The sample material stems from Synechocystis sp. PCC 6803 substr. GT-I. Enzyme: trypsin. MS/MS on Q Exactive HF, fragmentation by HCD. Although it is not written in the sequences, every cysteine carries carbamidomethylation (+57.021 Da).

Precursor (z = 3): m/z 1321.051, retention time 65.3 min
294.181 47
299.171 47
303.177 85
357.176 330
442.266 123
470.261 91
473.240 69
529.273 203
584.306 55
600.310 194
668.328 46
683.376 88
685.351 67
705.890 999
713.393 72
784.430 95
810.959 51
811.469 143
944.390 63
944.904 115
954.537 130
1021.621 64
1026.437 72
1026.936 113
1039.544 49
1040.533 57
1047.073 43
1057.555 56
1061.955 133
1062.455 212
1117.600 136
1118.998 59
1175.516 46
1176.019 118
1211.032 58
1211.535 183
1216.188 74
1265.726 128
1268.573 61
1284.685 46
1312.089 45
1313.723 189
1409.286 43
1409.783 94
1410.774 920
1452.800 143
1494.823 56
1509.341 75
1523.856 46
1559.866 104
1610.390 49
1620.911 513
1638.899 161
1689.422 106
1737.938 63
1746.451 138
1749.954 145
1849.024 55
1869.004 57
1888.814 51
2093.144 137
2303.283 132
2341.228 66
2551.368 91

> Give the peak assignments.
303.18 y2 | 529.27 y4 | 600.31 y5 | 713.39 y6 | 784.43 y7 | 954.54 y9 | 1117.60 y10 | 1313.72 y12 | 1410.77 y13 | 705.89 y13^2 | 1523.86 y14 | 1620.91 y15 | 810.96 y15^2 | 1749.95 y16 | 1849.02 y17 | 2093.14 y19 | 1047.07 y19^2 | 2303.28 y21 | 1216.19 y22^2 | 1265.73 y23^2 | 1409.29 y26^2 | 1452.80 y27^2 | 1509.34 y28^2 | 1559.87 y29^2 | 1610.39 y30^2 | 1638.90 y31^2 | 1689.42 y32^2 | 1746.45 y33^2 | 357.18 b3 | 470.26 b4 | 584.31 b5 | 685.35 b6 | 1057.56 b10 | 1869.00 b18 | 2341.23 b22 | 2551.37 b24 | 1737.94 y33-17^2 | 668.33 b6-17 | 1039.54 b10-18 | 1040.53 b10-17 | 442.27 a4 | 294.18 PPV internal | 473.24 PFVE internal | 683.38 PLPFVE internal | 1409.78 y26^2 iso1

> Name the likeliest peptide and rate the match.
1. LENINTGTTLSTADVKPLPFVEPLPPVYGLAIAPEQR - 99%

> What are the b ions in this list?
b3, b4, b5, b6, b10, b18, b22 and b24.

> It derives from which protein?
Elongation factor G-like protein (sll0830, Q55421), residues 359 to 395.

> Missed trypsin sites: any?
No missed cleavages.

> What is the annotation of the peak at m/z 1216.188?
You are looking at y22^2 at m/z 1216.188, which corresponds to the last 22 residues (KPLPFVEPLPPVYGLAIAPEQR), charge 2+.